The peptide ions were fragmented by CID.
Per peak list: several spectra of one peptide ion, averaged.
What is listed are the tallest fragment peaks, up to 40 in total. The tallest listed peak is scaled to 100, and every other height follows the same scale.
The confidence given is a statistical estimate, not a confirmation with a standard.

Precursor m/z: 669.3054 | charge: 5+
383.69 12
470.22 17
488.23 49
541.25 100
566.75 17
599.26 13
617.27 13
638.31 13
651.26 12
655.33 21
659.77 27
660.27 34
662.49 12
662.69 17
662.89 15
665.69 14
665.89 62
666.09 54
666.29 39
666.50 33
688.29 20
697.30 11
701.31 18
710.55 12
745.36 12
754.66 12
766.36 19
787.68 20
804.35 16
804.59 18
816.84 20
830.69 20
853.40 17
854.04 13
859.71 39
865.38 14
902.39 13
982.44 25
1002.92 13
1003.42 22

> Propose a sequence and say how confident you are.
KPEDAPQSEVEKDKEGAENEEEEKEPEDK
ID confidence: 99%
Close rivals: none

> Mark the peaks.
- 541.25: b5
- 665.89: parent-NH3 5+
- 666.09: parent-NH3 5+ 13C
- 488.23: y4
- 666.29: parent-NH3 5+ 13C2
- 859.71: y22 3+
- 666.50: parent-NH3 5+ 13C3
- 982.44: b9
- 1003.42: y17 2+ 13C
- 688.29: y11 2+
- 830.69: y21 3+
- 816.84: y14 2+
- 787.68: y20 3+
- 766.36: b7
- 566.75: y9 2+
- 470.22: b4
- 853.40: b8
- 665.69: parent-H2O 5+
- 599.26: y5-H2O
- 617.27: y5
- 638.31: b6
- 1002.92: y17 2+
- 902.39: y23 3+
- 383.69: b7 2+
- 754.66: y19 3+
- 745.36: y6